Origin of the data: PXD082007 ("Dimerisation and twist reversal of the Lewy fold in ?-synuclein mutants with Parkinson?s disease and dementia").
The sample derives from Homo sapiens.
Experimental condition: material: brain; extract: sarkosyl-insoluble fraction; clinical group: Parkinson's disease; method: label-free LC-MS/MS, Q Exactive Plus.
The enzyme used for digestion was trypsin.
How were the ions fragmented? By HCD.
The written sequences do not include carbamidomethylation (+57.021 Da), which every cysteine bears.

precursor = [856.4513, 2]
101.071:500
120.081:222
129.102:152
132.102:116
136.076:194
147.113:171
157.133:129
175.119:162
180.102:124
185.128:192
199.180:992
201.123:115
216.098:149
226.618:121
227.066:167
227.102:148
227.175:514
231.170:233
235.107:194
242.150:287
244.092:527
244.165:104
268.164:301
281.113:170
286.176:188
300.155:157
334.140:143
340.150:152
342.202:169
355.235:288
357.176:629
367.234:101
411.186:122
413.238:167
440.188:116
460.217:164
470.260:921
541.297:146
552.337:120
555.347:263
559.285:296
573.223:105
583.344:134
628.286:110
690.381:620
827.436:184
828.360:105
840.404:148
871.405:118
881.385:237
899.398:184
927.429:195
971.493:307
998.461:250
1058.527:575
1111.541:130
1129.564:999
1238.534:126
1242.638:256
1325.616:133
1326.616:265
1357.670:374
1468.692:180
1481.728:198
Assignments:
y1	132.102
y2	231.170
y6	690.381
y7	827.436
y9	971.493
y10	1058.527
y11	1129.564
y12	1242.638
y13	1357.670
b2	227.175
b3	355.235
b4	470.260
b5	583.344
b14	1481.728
y3-17	342.202
y11-18	1111.541
y14-17	1468.692
a2	199.180
a5	555.347
internal IA-28	157.133
internal IA	185.128
internal SQ	216.098
internal FS	235.107
internal LQ	242.150
internal QD	244.092
internal DIA	300.155
internal LQD	357.176
internal PFSQ	460.217
internal PFSQV	559.285
immonium Q	101.071
immonium F	120.081
First choice: ILQDIASGSHPFSQVL
Assignment confidence: 99%
Modifications: none
Elemental formula: C77H122N20O24
Explained intensity: 68%
Bond coverage: 10 of 15
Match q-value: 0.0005
Protein match: NADH-ubiquinone oxidoreductase 75 kDa subunit, mitochondrial (NDUFS1, P28331)
Protein positions: 451-466
Protein's organism: Homo sapiens
Precursor neutral mass: 1710.888 Da
Termini: one end was not made by the enzyme
Order not fixed by the main ion series: G8-S9, P11-Q14